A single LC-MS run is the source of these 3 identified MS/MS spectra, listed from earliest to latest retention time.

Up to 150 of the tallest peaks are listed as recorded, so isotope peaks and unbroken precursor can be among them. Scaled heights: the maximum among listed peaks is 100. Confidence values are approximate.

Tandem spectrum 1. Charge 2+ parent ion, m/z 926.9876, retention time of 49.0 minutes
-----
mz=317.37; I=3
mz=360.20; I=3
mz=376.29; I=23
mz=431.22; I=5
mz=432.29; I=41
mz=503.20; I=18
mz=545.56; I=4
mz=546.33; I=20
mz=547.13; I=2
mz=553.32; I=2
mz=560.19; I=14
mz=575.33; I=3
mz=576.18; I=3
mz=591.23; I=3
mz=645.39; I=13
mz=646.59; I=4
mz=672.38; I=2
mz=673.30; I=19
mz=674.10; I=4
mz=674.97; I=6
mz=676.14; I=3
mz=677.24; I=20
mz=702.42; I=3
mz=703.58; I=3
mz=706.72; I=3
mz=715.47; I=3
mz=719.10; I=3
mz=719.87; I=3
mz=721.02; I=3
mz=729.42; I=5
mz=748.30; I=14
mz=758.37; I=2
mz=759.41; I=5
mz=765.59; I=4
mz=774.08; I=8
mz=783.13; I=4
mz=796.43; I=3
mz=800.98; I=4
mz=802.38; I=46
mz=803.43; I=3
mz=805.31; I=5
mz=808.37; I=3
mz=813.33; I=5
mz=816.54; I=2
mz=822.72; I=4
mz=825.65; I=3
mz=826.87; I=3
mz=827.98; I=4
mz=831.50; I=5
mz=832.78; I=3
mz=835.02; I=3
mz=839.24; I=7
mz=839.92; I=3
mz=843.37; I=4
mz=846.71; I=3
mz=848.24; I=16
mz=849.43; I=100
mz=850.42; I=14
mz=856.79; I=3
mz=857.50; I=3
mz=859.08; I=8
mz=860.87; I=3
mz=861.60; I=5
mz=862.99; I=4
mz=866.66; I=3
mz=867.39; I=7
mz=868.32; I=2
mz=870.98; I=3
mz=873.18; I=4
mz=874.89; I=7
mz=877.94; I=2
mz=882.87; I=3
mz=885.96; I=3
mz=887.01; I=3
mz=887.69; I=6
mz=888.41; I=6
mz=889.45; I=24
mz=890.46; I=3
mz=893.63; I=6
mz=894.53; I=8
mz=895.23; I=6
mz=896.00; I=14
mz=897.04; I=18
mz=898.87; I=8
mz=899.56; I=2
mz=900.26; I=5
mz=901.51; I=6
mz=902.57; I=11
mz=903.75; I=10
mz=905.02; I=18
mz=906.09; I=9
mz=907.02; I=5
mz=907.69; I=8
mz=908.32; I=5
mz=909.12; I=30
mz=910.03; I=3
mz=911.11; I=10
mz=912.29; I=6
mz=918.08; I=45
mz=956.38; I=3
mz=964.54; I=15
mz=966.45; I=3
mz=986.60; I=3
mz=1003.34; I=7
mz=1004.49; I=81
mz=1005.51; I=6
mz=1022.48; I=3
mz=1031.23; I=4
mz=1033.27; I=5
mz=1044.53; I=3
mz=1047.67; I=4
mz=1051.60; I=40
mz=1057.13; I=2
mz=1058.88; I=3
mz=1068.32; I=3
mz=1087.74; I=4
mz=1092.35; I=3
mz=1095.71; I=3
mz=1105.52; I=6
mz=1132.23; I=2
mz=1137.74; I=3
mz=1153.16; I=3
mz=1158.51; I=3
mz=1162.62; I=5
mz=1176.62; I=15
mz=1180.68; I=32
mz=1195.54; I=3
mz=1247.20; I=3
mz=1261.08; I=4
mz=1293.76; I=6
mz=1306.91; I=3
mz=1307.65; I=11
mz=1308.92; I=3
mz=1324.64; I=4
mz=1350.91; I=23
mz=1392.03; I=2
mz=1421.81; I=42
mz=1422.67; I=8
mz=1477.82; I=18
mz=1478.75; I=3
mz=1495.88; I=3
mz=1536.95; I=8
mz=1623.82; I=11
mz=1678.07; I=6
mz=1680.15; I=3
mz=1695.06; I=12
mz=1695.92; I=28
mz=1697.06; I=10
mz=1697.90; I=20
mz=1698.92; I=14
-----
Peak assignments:
- 849.43: y5
- 1004.49: b8
- 802.38: b6
- 918.08: precursor-H2O²⁺
- 1421.81: y11
- 432.29: b2
- 1051.60: y7
- 1180.68: y8
- 889.45: b7
- 376.29: y1
- 1350.91: y10
- 546.33: y2
- 677.24: y3
- 673.30: b5
- 1477.82: b12
- 503.20: b3
- 964.54: y6
- 1176.62: b10
- 748.30: y4
- 850.42: y5 isotope
- 560.19: b4
- 645.39: a5
- 1307.65: b11
- 1422.67: y11 isotope
- 1293.76: y9
- 1005.51: b8 isotope
- 1105.52: b9
- 831.50: y5-H2O
- 1162.62: y8-H2O
- 674.10: b5 isotope
- 1478.75: b12 isotope
- 803.43: b6 isotope
- 1158.51: b10-H2O
- 890.46: b7 isotope
- 547.13: y2 isotope
Top hit: [TMT6plex]-SDAGLESDTAMK[Acetyl]K[TMT6plex], probability 99%
Modifications: a TMT 6/10/11-plex tag on the N-terminus, acetylation on K12 and a TMT 6/10/11-plex tag on K13
Error: -2.5 ppm
Explained intensity: 54%
Source protein: Nucleolar RNA helicase 2 (DDX21, Q9NR30)
Observed mass: 1851.961 Da

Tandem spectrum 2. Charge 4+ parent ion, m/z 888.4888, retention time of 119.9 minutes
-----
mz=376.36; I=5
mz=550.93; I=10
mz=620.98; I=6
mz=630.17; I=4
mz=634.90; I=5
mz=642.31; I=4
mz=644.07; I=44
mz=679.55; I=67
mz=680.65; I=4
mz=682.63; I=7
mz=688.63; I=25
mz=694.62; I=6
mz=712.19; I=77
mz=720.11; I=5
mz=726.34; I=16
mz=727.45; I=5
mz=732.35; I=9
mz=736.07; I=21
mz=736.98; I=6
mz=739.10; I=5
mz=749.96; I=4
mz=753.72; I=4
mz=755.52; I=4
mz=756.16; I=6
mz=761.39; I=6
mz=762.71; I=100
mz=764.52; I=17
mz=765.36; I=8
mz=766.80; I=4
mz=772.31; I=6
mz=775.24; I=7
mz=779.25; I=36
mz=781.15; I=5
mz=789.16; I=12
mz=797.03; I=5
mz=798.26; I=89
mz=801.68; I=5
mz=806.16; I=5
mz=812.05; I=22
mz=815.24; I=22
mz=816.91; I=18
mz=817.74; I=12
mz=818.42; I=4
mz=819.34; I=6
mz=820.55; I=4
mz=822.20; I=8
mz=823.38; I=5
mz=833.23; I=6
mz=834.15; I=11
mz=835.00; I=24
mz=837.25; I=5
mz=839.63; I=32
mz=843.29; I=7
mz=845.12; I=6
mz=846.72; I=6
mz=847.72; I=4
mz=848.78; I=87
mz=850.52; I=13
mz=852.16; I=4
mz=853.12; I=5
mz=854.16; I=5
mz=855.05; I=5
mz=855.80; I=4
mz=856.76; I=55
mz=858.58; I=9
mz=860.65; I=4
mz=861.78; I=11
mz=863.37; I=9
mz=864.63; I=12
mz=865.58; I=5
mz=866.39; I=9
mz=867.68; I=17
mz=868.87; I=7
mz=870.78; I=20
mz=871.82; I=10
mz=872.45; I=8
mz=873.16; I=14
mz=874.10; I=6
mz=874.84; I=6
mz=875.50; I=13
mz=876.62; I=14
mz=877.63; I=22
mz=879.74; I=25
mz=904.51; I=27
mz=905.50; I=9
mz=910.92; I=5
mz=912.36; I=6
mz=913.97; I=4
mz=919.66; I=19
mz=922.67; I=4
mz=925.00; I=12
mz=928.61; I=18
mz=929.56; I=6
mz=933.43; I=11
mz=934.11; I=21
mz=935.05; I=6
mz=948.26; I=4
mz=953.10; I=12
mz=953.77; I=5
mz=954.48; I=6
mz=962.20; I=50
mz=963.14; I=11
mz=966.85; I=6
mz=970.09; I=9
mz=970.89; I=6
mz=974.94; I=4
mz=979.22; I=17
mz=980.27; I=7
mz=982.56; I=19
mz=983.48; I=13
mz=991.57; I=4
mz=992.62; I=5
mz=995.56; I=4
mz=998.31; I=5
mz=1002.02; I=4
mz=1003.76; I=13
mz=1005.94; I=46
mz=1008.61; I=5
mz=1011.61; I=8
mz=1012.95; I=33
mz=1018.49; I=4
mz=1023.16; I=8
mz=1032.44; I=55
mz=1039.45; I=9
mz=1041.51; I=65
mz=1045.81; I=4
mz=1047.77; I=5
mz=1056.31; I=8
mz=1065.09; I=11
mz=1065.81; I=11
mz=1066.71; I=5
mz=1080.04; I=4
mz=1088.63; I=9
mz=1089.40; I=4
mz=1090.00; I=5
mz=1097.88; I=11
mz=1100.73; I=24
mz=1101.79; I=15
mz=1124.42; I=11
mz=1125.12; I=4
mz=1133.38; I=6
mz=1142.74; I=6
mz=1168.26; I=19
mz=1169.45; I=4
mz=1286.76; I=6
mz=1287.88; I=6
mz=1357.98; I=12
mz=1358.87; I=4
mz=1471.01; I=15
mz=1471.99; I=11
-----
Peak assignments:
- 762.71: y11²⁺
- 798.26: y12²⁺
- 848.78: y13²⁺
- 712.19: y10²⁺
- 679.55: b10²⁺
- 1041.51: y17²⁺
- 962.20: y15²⁺
- 644.07: b9²⁺
- 1012.95: y16²⁺
- 904.51: b6
- 1100.73: b8
- 919.66: b15-H2O²⁺
- 928.61: b15²⁺
- 979.22: b16²⁺
- 1101.79: b8 isotope
- 1471.01: b11
- 876.62: a6
- 1357.98: b10
- 1471.99: b11 isotope
- 1065.09: b18²⁺
- 933.43: y14²⁺
- 1097.88: y18²⁺
- 732.35: y18³⁺
- 905.50: b6 isotope
- 1056.31: b18-H2O²⁺
- 1286.76: b9
- 376.36: y1
- 1358.87: b10 isotope
Top hit: [TMT6plex]-VVLAYEPVWAIGTGK[Acetyl]TATPQQAQEVHEK[TMT6plex], probability 99%
Modifications: a TMT 6/10/11-plex tag on the N-terminus, acetylation on K15 and a TMT 6/10/11-plex tag on K28
Error: +0.7 ppm
Explained intensity: 42%
Source protein: Triosephosphate isomerase (TPI1, P60174)
Observed mass: 3549.926 Da

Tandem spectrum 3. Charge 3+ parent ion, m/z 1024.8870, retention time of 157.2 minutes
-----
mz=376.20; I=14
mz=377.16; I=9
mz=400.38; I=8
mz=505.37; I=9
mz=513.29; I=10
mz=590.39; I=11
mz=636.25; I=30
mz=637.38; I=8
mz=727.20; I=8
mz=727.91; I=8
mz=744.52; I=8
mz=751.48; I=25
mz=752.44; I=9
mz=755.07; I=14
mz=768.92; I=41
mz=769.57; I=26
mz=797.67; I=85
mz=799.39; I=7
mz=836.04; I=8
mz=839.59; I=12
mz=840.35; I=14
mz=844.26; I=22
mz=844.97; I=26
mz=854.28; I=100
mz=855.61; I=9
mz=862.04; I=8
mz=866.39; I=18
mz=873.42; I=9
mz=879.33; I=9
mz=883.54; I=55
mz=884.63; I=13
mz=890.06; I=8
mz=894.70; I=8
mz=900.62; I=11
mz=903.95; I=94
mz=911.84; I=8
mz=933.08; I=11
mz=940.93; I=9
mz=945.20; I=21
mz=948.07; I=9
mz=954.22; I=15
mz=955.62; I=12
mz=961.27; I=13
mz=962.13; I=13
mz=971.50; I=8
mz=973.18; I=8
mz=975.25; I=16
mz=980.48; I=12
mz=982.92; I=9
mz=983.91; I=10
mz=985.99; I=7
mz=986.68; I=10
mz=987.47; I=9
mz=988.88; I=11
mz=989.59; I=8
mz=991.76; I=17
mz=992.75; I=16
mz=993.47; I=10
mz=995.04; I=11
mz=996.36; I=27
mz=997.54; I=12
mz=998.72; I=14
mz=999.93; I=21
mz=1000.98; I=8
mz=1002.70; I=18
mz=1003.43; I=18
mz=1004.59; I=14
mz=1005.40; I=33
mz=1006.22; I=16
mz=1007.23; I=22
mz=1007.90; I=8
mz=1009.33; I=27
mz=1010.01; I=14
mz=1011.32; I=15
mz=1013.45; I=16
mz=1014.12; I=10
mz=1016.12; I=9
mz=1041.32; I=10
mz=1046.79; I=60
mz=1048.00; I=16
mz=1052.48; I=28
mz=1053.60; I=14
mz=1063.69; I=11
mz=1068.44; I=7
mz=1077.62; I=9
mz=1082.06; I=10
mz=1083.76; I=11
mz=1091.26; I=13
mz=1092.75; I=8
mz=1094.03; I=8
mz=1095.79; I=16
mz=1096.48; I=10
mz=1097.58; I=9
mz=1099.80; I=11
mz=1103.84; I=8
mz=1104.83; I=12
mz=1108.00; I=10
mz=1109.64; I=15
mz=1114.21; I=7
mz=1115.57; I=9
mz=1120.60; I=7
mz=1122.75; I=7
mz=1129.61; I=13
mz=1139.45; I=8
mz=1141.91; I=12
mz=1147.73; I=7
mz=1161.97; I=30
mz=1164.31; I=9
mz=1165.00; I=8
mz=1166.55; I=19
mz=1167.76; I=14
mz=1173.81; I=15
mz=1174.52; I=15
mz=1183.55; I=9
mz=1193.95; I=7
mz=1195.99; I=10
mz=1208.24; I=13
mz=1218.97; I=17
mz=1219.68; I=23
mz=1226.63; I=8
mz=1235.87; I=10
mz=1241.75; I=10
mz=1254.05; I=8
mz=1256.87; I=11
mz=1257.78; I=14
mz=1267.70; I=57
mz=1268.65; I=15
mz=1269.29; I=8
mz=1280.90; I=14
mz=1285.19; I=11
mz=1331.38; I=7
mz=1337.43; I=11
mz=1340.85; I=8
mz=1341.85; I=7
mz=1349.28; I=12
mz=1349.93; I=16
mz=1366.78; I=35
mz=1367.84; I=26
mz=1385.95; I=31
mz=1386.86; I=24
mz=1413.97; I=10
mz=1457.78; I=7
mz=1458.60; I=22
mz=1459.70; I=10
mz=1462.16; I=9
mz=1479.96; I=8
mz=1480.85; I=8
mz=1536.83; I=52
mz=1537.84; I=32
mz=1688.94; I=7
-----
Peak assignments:
- 854.28: b13²⁺ or y19³⁺
- 903.95: b14²⁺
- 797.67: b12²⁺
- 1267.70: y8
- 1536.83: y11
- 768.92: y11²⁺ or b11²⁺
- 1366.78: y9
- 1537.84: y11 isotope
- 1161.97: b18²⁺
- 636.25: y3 or b9²⁺
- 1052.48: y6
- 1367.84: y9 isotope
- 751.48: y4
- 1007.23: y15²⁺
- 1166.55: y7
- 866.39: y5
- 954.22: b15²⁺
- 1011.32: b16²⁺
- 1173.81: y17²⁺
- 1268.65: y8 isotope
- 1053.60: y6 isotope
- 1280.90: y19²⁺
- 1349.28: b21²⁺
- 1337.43: y20²⁺
- 513.29: b3 or b11³⁺
- 505.37: y2
- 752.44: y4 isotope
- 1480.85: y10 isotope
- 1479.96: y10
- 400.38: b2
- 894.70: b14-H2O²⁺
- 1688.94: b13-H2O
Top hit: [TMT6plex]-GILTLK[Acetyl]YPIEHGIVTNWDDMEK[TMT6plex], probability 99%
Modifications: a TMT 6/10/11-plex tag on the N-terminus, acetylation on K6 and a TMT 6/10/11-plex tag on K22
Error: -0.5 ppm
Explained intensity: 36%
Observed mass: 3071.639 Da

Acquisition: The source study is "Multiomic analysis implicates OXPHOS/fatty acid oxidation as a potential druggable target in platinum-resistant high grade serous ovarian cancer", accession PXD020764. Species sampled: Homo sapiens. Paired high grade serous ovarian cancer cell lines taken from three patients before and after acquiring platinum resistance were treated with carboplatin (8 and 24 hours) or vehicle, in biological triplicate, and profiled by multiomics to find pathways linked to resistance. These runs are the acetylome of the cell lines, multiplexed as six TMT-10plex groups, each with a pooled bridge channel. Recorded for this sample: material: cells; health: high grade serous ovarian cancer; extract: acetyl-lysine peptide enrichment (acetylome); multiplexed conditions: cell line pairs (platinum-sensitive and resistant), carboplatin 8 h, 24 h or vehicle, plus bridge channel. Cleaved with trypsin. The instrument was Orbitrap Fusion, and the fragmentation method was CID. Expect fragment mass errors of up to 0.5 m/z.